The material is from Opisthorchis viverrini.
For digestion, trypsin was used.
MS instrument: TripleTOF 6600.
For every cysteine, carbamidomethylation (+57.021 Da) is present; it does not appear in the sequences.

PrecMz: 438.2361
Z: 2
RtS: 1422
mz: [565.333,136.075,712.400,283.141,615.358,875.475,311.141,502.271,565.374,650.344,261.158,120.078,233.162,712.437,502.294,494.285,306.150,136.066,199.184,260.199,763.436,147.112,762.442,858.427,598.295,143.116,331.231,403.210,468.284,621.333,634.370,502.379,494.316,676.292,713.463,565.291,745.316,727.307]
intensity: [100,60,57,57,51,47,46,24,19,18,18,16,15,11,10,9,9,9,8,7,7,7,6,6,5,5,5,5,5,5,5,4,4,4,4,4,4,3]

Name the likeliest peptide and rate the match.
YFAYALK
How sure: 95%

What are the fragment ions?
* 120.08 = immonium F
* 136.08 = immonium Y
* 147.11 = y1
* 260.20 = y2
* 283.14 = a2
* 311.14 = b2
* 331.23 = y3
* 565.33 = y5
* 712.40 = y6

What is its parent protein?
Annexin (T265_12643, A0A075AJG1), residues 435 to 441.

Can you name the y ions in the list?
y1, y2, y3, y5 and y6.